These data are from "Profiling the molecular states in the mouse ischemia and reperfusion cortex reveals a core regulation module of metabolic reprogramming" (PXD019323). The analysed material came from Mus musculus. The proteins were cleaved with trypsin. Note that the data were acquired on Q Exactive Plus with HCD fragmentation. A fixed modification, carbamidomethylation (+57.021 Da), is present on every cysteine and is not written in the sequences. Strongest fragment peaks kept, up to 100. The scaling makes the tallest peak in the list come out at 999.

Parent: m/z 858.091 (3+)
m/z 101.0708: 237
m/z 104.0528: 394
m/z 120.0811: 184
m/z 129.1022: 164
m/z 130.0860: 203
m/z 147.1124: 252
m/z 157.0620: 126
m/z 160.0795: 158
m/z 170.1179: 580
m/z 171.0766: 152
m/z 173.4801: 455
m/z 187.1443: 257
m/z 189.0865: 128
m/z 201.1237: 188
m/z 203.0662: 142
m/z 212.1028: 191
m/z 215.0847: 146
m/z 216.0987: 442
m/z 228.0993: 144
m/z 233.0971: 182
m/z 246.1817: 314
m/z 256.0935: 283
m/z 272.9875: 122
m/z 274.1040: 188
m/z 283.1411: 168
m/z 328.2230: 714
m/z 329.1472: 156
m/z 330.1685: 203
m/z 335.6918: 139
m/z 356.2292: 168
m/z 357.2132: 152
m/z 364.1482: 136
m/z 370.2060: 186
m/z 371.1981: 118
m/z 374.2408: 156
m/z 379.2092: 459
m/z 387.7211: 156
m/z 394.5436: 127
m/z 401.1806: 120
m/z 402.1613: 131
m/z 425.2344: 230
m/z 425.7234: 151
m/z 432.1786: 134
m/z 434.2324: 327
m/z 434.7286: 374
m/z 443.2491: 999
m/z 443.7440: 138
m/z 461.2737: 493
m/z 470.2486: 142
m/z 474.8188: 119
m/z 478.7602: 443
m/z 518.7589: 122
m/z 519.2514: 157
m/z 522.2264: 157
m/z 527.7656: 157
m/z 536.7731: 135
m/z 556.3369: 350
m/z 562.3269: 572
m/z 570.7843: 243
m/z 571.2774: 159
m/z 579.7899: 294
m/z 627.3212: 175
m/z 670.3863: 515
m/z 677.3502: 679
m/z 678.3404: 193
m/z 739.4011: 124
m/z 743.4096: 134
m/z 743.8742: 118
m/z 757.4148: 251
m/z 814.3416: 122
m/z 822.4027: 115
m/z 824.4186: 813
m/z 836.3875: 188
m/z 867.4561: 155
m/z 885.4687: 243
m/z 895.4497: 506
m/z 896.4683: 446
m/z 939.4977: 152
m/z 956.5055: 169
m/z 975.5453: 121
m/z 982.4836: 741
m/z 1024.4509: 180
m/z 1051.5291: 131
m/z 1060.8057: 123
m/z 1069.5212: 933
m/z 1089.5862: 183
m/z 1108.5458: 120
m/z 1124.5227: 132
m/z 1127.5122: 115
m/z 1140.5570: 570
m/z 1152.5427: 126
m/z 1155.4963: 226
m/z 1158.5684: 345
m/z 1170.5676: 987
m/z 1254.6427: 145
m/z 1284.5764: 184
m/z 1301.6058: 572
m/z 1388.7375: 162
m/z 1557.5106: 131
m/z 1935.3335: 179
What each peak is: 147.1124 [y(1)]; 246.1817 [y(2)]; 374.2408 [y(3)]; 461.2737 [y(4)]; 562.3269 [y(5)]; 677.3502 [y(6)]; 824.4186 [y(7)]; 895.4497 [y(8)]; 982.4836 [y(9)]; 1069.5212 [y(10)]; 1170.5676 [y(11)]; 1301.6058 [y(12)]; 328.2230 [b(2)]; 443.2491 [b(3)]; 556.3369 [b(4)]; 670.3863 [b(5)]; 335.6918 [b(5)++]; 757.4148 [b(6)]; 379.2092 [b(6)++]; 885.4687 [b(7)]; 956.5055 [b(8)]; 478.7602 [b(8)++]; 1158.5684 [b(10)]; 579.7899 [b(10)++]; 129.1022 [y(1)-H2O]; 130.0860 [y(1)-NH3]; 356.2292 [y(3)-H2O]; 357.2132 [y(3)-NH3]; 330.1685 [y(6)-H2O++]; 1152.5427 [y(11)-H2O]; 1284.5764 [y(12)-NH3]; 425.2344 [b(3)-H2O]; 739.4011 [b(6)-H2O]; 370.2060 [b(6)-H2O++]; 867.4561 [b(7)-H2O]; 434.2324 [b(7)-H2O++]; 434.7286 [b(7)-NH3++]; 470.2486 [b(8)-NH3++]; 527.7656 [b(9)-NH3++]; 1140.5570 [b(10)-H2O]; 570.7843 [b(10)-H2O++]; 571.2774 [b(10)-NH3++]; 1254.6427 [b(11)-NH3]; 627.3212 [b(11)-H2O++]; 171.0766 [TS-H2O internal]; 189.0865 [TS internal]; 201.1237 [SL internal]; 203.0662 [DS internal]; 215.0847 [MT-H2O internal]; 216.0987 [SQ internal]; 233.0971 [MT internal]; 256.0935 [ADS-H2O internal]; 274.1040 [ADS internal]; 401.1806 [NSQA internal]; 402.1613 [SQAD internal]; 101.0708 [imm. Q]; 104.0528 [imm. M]; 120.0811 [imm. F]
Rank 1: LK[hydroxyisobutyryl]DLNSQADSLMTSSAFDTSQVK (prob. 90%)
Molecular formula: C108H178N28O42S; Monoisotopic mass: 2571.2374 Da; Backbone bonds with an ion: 20 of 22; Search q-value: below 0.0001; Organism: Mus musculus; Residues whose order the peaks leave open: L1-K2, D9-S10